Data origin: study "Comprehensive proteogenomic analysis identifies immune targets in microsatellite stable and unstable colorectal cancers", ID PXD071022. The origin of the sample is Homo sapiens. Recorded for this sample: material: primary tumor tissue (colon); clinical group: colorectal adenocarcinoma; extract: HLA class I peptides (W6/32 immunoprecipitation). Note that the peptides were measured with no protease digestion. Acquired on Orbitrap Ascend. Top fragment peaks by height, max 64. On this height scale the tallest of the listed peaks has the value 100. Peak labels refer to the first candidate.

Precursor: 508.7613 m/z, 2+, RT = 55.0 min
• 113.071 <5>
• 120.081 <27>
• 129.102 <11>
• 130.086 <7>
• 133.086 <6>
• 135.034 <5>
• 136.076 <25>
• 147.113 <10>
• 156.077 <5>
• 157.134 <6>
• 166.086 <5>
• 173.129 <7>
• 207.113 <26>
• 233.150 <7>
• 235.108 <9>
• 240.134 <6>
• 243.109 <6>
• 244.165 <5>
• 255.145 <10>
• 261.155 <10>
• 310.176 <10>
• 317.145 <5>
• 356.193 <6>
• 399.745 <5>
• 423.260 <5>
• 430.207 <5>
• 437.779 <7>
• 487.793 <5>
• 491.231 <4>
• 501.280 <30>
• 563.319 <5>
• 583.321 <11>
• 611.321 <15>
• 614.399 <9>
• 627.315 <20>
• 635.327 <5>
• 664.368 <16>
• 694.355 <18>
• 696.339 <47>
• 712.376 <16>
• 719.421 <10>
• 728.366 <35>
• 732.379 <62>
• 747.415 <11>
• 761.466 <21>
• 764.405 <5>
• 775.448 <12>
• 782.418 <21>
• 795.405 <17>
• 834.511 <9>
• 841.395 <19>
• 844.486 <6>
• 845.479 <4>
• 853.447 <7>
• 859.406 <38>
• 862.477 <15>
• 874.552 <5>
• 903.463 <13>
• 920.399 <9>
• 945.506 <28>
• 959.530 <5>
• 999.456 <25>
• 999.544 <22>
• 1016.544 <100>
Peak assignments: 156.077 -> y1 +H; 243.109 -> y2 +S; 356.193 -> y3 +L; 583.321 -> y5 +NL; 782.418 -> y7 +AQ; 853.447 -> y8 +A; 235.108 -> b2 +YA; 694.355 -> y6-NH3; 764.405 -> y7-H2O; 207.113 -> a2; 136.076 -> imm. Y
Match: YAAQNLLSH [0.90]
Modified residues: none | Calculated monoisotopic mass: 1015.5087 Da | Intensity explained: 15% | Bond coverage: 6 of 8 | Source protein: Cyclin-T1 (CCNT1, O60563) | Position in protein: 420-428 | Observed mass: 1015.508 Da